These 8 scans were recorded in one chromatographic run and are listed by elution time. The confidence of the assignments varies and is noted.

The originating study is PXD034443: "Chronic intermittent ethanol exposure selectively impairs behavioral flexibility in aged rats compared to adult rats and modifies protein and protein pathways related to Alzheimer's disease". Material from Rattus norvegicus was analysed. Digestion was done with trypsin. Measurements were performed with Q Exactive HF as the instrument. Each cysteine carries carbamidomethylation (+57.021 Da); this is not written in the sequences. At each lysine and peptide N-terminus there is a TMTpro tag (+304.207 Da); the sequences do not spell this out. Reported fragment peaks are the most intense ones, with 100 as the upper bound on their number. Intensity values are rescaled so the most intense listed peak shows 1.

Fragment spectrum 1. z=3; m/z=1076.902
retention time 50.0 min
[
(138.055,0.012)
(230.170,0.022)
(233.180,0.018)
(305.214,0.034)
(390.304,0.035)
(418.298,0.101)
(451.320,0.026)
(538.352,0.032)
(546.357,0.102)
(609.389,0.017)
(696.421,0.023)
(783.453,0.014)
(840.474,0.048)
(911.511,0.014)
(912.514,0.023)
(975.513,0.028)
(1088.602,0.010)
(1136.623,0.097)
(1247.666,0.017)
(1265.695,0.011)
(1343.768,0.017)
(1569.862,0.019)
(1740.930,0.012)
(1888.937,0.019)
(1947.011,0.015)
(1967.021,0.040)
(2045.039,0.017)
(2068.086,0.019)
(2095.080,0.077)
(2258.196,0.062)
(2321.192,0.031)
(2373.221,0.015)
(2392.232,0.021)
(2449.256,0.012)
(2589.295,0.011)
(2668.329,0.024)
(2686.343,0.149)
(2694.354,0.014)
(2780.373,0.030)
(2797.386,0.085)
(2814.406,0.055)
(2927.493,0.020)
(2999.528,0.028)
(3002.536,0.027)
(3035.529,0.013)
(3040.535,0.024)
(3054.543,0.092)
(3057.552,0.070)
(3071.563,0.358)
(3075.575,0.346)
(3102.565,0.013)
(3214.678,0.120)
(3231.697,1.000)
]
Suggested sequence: none found

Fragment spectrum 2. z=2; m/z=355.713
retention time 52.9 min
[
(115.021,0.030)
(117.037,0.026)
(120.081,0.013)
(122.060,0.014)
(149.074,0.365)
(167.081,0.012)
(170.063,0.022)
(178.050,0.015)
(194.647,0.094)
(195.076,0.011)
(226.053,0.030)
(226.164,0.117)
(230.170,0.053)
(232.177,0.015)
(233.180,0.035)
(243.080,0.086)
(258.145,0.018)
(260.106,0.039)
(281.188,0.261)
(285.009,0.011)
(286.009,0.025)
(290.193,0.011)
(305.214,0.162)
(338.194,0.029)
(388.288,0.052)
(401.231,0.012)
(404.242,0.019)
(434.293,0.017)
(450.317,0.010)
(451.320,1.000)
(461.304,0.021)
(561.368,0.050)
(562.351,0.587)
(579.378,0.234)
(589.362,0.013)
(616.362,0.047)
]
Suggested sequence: no confident match

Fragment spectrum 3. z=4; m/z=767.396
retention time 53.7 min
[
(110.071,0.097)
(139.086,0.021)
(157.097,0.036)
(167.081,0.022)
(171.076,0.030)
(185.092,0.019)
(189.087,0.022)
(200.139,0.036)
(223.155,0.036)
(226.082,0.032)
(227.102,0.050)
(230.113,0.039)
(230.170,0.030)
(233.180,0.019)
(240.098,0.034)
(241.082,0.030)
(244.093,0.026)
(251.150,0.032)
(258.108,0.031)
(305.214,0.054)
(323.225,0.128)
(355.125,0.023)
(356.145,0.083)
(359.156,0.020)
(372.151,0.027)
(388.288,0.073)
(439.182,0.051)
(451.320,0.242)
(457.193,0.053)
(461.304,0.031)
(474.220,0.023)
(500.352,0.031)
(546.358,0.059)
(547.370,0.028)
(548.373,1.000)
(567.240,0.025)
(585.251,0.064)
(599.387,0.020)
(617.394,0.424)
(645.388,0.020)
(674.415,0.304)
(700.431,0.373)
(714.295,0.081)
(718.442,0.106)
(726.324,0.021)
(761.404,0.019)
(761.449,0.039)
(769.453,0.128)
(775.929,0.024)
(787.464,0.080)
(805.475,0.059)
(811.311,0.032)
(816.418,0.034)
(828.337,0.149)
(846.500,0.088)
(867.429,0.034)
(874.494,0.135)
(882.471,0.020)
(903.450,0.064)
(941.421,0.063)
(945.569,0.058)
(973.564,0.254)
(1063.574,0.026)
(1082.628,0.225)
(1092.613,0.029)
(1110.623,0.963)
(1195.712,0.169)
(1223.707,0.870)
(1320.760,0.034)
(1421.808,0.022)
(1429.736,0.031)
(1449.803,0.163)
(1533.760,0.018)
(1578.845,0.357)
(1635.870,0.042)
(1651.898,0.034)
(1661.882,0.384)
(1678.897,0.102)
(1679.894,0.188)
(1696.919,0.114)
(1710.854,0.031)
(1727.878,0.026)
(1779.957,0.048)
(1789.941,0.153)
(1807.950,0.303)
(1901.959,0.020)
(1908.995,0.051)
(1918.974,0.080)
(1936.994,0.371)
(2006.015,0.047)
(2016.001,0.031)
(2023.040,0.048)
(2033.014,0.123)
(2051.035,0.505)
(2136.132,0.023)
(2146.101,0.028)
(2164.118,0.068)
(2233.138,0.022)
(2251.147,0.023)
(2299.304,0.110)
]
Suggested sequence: no reliable match

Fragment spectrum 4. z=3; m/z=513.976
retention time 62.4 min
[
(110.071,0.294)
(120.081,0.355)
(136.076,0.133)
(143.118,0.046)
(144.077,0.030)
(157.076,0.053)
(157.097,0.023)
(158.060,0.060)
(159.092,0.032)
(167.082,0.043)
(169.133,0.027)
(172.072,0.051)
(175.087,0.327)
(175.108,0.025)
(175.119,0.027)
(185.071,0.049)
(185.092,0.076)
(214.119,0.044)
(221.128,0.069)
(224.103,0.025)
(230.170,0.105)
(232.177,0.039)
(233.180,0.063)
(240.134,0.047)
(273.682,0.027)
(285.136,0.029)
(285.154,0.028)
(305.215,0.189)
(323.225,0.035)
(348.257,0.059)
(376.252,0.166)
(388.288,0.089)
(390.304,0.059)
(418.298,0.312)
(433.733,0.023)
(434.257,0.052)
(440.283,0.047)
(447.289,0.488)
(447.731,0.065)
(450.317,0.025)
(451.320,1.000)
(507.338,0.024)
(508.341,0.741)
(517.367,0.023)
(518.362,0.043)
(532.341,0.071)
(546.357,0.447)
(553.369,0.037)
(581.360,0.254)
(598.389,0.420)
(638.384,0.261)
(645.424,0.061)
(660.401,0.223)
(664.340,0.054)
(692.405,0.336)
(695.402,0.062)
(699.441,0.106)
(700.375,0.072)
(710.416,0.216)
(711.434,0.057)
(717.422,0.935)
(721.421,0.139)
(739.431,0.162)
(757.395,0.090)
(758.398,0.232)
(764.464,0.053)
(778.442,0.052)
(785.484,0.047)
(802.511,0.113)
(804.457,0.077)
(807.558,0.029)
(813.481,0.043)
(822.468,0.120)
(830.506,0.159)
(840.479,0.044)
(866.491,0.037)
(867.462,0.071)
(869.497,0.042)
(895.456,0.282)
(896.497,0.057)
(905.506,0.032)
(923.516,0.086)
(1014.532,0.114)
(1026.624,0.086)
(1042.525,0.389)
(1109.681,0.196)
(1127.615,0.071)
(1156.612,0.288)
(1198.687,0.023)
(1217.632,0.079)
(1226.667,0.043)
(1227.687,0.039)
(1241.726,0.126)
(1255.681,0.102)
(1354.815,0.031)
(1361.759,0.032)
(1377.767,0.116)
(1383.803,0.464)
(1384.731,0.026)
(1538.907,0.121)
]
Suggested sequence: not identified

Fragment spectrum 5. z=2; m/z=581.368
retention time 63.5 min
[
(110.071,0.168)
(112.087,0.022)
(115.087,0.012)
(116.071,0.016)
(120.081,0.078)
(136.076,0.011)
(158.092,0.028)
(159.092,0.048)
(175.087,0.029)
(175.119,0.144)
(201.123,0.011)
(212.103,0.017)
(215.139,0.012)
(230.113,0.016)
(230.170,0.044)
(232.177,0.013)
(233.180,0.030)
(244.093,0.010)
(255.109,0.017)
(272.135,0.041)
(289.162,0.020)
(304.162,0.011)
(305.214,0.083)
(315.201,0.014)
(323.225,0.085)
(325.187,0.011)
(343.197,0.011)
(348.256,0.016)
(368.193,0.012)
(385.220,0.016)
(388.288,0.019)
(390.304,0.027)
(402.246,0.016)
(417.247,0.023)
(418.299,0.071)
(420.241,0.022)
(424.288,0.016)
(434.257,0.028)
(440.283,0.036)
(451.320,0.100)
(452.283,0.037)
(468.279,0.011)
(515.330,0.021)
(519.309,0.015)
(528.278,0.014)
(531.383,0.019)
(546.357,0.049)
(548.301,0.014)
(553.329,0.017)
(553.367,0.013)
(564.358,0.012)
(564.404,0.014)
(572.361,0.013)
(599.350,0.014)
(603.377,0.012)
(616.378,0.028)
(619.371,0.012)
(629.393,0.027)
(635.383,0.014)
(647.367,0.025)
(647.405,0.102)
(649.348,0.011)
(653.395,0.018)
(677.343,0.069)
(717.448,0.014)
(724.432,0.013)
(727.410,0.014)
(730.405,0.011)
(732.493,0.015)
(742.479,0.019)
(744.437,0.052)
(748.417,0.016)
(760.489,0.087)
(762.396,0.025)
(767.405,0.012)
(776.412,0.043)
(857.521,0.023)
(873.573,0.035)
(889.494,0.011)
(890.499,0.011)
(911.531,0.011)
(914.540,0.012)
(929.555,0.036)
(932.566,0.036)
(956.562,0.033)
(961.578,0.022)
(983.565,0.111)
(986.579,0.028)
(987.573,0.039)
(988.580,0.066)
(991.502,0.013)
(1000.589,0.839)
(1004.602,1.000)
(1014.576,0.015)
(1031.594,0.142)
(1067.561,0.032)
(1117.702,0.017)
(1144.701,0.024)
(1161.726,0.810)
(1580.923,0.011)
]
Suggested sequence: LQTILNR
Conf.: fair, 80%
Next best: LQTLLNR (speculative, 5%)
Labelled peaks (top candidate): y_1 (175.12), y_2 (289.16), y_3 (402.25), y_4 (515.33), y_5 (616.38), y_6 (744.44), b_1 (418.30), b_2 (546.36), b_3 (647.41), b_4 (760.49), b_5 (873.57), y_1-NH3 (158.09), y_2-NH3 (272.14), y_3-NH3 (385.22), y_5-NH3 (599.35), y_6-NH3 (727.41), b_3-H2O (629.39), b_4-H2O (742.48), a_1 (390.30), a_4 (732.49), precursor-H2O(2+) (572.36), precursor (1161.73), imm(R-NH3) (112.09), whole tag (305.21)

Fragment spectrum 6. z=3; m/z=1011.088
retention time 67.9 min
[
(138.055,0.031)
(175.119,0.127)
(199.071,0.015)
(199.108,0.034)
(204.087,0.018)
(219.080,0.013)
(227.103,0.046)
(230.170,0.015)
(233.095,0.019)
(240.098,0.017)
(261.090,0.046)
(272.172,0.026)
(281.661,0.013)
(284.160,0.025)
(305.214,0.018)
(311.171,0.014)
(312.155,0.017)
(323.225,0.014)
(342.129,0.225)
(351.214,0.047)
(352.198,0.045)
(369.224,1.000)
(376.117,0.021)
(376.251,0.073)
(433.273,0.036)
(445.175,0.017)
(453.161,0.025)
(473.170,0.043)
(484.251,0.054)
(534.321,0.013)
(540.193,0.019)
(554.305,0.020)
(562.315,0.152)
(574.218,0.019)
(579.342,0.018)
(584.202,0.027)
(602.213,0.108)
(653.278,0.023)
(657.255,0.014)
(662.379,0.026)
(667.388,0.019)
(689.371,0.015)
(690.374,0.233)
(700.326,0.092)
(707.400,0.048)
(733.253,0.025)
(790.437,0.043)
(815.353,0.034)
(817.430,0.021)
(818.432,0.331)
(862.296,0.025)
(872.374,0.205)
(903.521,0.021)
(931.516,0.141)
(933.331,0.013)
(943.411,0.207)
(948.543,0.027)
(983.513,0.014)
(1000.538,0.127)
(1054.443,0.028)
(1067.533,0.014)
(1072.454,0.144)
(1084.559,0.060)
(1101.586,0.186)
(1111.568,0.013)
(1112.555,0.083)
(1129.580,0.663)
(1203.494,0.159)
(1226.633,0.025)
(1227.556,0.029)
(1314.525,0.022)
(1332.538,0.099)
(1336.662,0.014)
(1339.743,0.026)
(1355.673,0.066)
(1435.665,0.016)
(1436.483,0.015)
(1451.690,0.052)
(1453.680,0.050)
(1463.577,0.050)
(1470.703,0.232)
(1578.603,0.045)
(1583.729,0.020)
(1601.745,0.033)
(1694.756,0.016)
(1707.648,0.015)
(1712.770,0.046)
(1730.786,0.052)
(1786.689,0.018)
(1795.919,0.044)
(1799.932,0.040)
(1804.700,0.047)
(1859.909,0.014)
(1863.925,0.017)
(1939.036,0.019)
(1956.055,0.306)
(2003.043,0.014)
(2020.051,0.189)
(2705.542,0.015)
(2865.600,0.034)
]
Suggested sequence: no peptide assigned

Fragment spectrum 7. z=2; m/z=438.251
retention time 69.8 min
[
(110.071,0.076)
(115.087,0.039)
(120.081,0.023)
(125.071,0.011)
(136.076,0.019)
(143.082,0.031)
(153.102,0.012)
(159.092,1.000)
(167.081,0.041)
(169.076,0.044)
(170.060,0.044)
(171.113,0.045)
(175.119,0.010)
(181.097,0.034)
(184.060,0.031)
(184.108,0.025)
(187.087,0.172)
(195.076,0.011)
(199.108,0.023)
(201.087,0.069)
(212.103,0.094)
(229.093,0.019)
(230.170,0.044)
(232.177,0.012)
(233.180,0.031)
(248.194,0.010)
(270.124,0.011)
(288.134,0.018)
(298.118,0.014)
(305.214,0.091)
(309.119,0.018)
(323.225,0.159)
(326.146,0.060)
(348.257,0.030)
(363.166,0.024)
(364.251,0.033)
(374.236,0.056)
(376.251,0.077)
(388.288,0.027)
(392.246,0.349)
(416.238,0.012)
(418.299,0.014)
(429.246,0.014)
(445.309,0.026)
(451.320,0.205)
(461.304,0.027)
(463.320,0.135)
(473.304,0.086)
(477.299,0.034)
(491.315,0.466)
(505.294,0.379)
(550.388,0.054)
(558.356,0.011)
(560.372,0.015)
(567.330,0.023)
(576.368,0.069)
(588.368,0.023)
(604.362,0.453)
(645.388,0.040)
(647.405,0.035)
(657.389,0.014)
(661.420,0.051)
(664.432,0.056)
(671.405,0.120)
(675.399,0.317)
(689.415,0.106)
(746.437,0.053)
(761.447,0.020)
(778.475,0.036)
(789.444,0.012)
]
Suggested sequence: unknown

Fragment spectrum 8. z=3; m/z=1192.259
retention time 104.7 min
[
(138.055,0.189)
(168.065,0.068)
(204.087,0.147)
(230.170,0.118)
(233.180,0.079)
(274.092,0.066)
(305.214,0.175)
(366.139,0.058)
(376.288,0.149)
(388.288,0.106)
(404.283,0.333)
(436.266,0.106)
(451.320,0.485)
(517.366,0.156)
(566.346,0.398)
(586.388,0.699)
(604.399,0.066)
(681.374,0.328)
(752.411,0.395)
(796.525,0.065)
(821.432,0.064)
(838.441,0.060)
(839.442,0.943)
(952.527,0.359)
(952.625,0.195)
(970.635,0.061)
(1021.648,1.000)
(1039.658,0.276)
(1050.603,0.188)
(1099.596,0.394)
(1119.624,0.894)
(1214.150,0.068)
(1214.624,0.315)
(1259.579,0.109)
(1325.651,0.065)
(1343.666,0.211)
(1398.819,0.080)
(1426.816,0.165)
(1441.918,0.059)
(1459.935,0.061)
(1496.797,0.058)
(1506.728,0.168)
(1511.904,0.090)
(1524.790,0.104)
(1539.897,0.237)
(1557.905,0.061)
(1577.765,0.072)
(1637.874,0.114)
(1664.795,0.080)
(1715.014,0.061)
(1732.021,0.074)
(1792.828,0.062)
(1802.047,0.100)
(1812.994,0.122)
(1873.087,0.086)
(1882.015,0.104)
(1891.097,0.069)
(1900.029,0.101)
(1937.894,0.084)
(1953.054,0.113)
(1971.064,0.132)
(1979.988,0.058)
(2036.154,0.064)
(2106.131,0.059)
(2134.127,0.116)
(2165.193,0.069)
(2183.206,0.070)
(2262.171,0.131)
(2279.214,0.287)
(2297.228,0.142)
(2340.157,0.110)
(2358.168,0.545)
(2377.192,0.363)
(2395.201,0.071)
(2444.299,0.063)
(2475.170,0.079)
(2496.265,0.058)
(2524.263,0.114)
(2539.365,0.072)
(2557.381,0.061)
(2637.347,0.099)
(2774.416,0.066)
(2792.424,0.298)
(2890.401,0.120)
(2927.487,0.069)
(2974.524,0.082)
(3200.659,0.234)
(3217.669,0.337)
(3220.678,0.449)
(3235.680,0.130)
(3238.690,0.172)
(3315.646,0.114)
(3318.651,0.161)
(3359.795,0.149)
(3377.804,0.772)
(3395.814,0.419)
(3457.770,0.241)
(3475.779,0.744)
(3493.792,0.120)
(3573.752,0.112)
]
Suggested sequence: no peptide assigned